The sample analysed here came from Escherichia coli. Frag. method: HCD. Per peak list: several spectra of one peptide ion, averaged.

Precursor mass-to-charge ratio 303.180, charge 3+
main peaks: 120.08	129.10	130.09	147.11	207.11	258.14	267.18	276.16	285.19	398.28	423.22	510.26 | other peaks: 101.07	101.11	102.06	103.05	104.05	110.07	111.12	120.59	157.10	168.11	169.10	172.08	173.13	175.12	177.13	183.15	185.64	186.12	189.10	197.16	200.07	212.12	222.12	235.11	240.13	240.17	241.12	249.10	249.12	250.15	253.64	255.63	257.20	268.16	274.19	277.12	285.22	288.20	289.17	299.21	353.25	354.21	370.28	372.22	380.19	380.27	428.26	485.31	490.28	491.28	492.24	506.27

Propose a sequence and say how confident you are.
KGVISFEK
Confidence in the match: firm, 99%

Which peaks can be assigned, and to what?
129.10: y1-18 | 120.08: imm F | 285.19: b3 | 258.14: y2-18 | 207.11: internal SF-28 | 147.11: y1 | 510.26: y4 | 276.16: y2 | 398.28: b4 | 130.09: y1-17 | 423.22: y3 | 267.18: b3-18 | 235.11: internal SF | 268.16: b3-17 | 370.28: a4 | 186.12: b2 | 257.20: a3 | 249.12: internal FE-28 | 169.10: b2-17 | 277.12: internal FE | 168.11: b2-18 | 102.06: imm E | 492.24: y4-18 | 157.10: internal GV | 101.11: a1 | 212.12: y3(2+) | 485.31: b5 | 255.63: y4(2+) | 380.27: b4-18

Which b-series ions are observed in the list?
b2, b3, b4 and b5.

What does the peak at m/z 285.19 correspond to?
The signal at m/z 285.19 is annotated b3: the first 3 residues (KGV), charge 1+.

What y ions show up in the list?
y1, y2, y3 and y4.

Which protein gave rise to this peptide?
Probable transcriptional regulatory protein YebC (yebC, P0A8A0), residues 137 to 144.